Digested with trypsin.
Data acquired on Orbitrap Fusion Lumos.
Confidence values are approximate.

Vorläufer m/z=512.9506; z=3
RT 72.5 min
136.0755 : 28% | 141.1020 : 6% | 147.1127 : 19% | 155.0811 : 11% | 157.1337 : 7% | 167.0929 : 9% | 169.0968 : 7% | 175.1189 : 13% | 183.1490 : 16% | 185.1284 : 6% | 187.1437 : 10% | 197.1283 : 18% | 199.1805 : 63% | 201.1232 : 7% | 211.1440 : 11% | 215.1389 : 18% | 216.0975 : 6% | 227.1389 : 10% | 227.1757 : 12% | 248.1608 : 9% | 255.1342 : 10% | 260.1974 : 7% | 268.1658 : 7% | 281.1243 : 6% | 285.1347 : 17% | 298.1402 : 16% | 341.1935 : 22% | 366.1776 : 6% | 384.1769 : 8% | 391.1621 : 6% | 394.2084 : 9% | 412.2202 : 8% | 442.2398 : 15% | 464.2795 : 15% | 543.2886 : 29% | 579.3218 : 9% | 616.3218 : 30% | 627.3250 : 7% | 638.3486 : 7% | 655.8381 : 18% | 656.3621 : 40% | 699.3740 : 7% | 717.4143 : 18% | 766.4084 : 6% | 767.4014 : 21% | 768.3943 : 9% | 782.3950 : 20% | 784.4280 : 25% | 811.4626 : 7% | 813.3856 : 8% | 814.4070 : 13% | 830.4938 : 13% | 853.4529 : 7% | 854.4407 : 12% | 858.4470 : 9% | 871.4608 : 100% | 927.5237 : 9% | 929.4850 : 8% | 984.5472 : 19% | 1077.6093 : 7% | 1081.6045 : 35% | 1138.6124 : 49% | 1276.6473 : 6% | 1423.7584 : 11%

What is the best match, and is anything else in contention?
LLGDGPLSQLTTH(+57.02)K 90%

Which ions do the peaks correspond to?
147.11	y1 +K
341.19	y2 +H(+57.02)
442.24	y3 +T
543.29	y4 +T
784.43	y6 +QL
871.46	y7 +S
984.55	y8 +L
1081.60	y9 +P
1138.61	y10 +G
627.33	y11^2 +D
655.84	y12^2 +G
1423.76	y13 +L
227.18	b2 +LL
767.40	y6-NH3
853.45	y7-H2O
854.44	y7-NH3
199.18	a2
155.08	int(GP)
183.15	int(PL-CO)
187.14	int(LT-CO)
197.13	int(LT-H2O)
201.12	int(LS)
211.14	int(PL)
215.14	int(LT)
216.10	int(SQ)
268.17	int(GPL)

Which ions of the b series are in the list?
b2.